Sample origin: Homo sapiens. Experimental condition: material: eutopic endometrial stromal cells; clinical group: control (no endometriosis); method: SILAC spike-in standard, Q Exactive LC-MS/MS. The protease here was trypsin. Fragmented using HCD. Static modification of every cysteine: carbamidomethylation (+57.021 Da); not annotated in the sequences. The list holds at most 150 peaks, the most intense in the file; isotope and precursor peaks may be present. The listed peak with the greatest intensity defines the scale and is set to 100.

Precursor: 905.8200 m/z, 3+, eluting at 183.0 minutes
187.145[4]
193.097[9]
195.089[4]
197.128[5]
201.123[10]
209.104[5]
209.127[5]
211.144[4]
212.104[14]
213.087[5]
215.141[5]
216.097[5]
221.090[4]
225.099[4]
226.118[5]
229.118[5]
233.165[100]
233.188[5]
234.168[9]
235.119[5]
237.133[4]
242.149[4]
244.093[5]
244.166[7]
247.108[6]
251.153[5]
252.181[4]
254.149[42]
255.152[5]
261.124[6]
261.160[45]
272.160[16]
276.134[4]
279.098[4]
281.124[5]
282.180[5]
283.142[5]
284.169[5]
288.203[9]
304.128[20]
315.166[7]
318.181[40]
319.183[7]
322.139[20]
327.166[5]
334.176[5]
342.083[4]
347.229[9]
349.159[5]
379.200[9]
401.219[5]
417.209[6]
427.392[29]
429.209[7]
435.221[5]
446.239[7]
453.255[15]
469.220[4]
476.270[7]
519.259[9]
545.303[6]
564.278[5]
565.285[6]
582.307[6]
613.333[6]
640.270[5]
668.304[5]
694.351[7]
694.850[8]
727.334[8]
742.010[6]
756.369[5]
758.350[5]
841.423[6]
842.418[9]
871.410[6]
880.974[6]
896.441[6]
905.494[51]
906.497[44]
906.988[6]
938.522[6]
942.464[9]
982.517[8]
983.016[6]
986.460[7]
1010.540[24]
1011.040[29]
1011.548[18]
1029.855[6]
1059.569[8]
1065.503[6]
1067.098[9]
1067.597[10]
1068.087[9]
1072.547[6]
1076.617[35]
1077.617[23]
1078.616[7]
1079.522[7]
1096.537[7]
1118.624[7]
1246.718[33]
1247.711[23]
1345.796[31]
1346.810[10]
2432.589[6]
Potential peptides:
* FIGYTLGSDTNTVVGLPRPIHESIK via the M+1 peak 0.90
Elemental formula: C123H196N32O37; Monoisotopic mass: 2713.4439 Da; Intensity explained: 52%; Source protein: Striatin-interacting protein 1 (STRIP1, Q5VSL9); Species: Homo sapiens; Observed mass: 2714.438 Da (M+1 peak)
Explained peaks: 233.165 = a2 | 234.168 = a2 isotope | 254.149 = int(TLG-H2O) | 255.152 = int(TLG-H2O) isotope | 261.160 = b2 | 272.160 = int(TLG) | 304.128 = int(GYT-H2O) | 315.166 = int(NTV) | 318.181 = b3 | 319.183 = b3 isotope | 322.139 = int(GYT) | 334.176 = int(IGY) | 347.229 = y3 | 435.221 = int(IGYT) | 476.270 = y4 | 564.278 = b5-H2O | 565.285 = b5-H2O isotope | 613.333 = y5 | 938.522 = y17²⁺ | 1010.540 = y19²⁺ | 1011.040 = y19²⁺ isotope | 1011.548 = y19²⁺ 2nd isotope | 1067.098 = y20²⁺ | 1067.597 = y20²⁺ isotope | 1076.617 = y9 | 1077.617 = y9 isotope | 1078.616 = y9 2nd isotope | 1246.718 = y11 | 1247.711 = y11 isotope | 1345.796 = y12 | 1346.810 = y12 isotope